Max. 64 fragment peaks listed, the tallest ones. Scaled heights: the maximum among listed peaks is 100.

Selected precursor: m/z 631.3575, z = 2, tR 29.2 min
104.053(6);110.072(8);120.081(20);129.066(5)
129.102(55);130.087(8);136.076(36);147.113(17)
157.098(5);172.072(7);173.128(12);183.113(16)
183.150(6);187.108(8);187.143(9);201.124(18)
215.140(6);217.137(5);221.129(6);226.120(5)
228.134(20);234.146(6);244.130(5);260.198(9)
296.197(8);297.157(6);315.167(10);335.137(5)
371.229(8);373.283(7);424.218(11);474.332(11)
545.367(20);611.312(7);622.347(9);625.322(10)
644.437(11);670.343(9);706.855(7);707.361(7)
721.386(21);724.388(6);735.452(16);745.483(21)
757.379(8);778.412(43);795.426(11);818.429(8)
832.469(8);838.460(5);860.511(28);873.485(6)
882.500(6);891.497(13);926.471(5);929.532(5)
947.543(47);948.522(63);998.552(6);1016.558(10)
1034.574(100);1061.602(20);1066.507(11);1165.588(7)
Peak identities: y1 +K at 147.113; y2 +L at 260.198; y3 +I at 373.283; y4 +T at 474.332; y5 +A at 545.367; y6 +V at 644.437; y7 +T at 745.483; y8 +D at 860.511; y9 +S at 947.543; y10 +S at 1034.574; b2 +AG at 129.066; b3 +V at 228.134; b4 +S at 315.167; y1-H2O at 129.102; y1-NH3 at 130.087; y9-H2O at 929.532; y10-H2O at 1016.558; b4-H2O at 297.157; prec-H2O²⁺ at 622.347; internal GVS-H2O at 226.120; internal GVS at 244.130
Sequence: AGVSSDTVATILK
Confidence in the match: 0.99
Calculated mass: 1260.6925 Da | Precursor mass error: +6.3 ppm | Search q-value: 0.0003 | Observed mass: 1260.700 Da
Apparently also in the isolation window: GNYMAIVYDSK/2 at m/z 630.80, with b2 at 172.072; y2 at 234.146; b3 at 335.137; y6 at 724.388; y7 at 795.426; y8 at 926.471

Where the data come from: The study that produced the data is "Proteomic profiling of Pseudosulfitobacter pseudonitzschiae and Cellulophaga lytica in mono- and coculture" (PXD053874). The study's record names Cellulophaga lytica and Pseudosulfitobacter pseudonitzschiae. Protease: trypsin. Mass spectrometer Orbitrap Exploris 480, fragmentation HCD.